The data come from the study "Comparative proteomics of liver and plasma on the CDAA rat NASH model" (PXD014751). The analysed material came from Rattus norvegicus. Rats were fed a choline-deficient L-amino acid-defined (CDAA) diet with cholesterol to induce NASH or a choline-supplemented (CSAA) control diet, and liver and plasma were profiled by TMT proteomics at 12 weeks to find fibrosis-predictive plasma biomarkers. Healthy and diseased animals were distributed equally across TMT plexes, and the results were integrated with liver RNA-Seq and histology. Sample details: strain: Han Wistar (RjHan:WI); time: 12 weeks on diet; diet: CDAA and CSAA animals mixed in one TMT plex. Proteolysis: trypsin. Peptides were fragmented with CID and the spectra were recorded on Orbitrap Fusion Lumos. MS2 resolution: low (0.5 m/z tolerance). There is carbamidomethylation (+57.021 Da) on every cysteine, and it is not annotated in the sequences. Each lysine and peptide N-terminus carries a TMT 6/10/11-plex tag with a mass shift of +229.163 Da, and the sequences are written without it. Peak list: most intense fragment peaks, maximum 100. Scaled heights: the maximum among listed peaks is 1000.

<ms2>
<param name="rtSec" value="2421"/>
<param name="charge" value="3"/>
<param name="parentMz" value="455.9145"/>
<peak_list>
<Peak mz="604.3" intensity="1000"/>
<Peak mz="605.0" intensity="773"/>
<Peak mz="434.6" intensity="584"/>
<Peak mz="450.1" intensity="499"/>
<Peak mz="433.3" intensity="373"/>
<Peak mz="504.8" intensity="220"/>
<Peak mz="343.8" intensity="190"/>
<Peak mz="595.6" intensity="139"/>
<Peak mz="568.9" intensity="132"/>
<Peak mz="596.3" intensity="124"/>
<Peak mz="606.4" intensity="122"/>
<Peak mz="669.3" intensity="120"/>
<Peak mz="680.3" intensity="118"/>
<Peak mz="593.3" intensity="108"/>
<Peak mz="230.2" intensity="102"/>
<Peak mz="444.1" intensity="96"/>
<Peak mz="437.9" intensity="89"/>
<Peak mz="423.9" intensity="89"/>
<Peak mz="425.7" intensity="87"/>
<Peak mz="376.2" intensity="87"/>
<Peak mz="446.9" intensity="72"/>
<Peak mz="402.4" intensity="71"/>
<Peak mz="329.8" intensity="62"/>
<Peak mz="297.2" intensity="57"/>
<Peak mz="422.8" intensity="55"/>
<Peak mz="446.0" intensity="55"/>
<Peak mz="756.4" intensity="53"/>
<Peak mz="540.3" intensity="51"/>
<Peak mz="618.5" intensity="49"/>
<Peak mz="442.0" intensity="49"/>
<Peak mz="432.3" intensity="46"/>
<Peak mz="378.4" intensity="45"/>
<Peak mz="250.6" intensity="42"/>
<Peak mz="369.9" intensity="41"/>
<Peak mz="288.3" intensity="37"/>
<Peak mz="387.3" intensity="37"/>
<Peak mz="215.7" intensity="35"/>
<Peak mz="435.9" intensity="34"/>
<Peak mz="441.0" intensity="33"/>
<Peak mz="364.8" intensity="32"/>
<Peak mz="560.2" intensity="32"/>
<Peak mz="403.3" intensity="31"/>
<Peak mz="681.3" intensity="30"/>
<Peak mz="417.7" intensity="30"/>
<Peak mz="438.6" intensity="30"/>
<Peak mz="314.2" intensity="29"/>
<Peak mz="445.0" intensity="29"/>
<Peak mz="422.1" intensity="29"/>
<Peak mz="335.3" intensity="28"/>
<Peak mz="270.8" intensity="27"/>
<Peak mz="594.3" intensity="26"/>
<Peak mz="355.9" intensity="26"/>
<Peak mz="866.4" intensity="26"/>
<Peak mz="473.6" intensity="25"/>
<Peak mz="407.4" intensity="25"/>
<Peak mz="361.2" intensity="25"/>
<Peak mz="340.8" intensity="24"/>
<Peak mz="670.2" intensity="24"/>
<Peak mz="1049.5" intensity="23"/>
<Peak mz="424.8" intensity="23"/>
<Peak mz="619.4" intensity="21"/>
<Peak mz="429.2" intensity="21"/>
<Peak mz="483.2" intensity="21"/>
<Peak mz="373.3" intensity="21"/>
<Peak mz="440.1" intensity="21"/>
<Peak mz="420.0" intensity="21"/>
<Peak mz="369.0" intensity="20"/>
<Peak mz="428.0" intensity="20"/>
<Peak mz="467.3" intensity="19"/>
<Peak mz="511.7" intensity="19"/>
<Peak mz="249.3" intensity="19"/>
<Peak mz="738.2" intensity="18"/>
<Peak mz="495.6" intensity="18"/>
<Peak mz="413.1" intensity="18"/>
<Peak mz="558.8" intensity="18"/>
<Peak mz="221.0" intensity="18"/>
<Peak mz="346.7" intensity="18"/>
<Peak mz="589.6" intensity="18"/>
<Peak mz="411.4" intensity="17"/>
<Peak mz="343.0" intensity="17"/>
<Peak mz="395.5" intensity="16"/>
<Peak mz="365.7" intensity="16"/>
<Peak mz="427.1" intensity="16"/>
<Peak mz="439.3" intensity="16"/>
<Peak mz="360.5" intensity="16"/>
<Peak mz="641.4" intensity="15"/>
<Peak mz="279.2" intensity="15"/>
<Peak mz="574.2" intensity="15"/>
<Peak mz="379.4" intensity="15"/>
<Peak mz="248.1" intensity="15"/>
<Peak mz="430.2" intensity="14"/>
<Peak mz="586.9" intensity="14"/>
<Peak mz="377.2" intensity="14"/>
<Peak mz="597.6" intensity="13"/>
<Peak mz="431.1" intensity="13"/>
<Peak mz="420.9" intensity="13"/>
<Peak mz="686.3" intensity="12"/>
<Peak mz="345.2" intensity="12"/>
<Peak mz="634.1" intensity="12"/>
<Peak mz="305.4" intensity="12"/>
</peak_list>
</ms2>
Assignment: NRGESCGK
Estimated confidence: 99%
Molecular formula: C49[13C]8H98N16[15N]2O18S
Monoisotopic mass: 1364.7236 Da
Share of listed intensity explained: 25%
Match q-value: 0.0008
From protein: Integrin subunit alpha 9 (Itga9, D3ZN51)
Location: 228-235
Species: Rattus norvegicus
Fragment ions: prec-18^3 (450.1) | y2 (433.3) | b4^2 (343.8) | b4-17 (669.3) | y4 (680.3) | y3 (593.3) | y1 (376.2) | b5-17 (756.4) | b3-17 (540.3) | b2^2 (250.6) | b5^2 (387.3) | y4 iso1 (681.3) | y3 iso1 (594.3) | y6 (866.4) | b4-17 iso1 (670.2) | b2-17 (483.2) | y1 iso1 (377.2)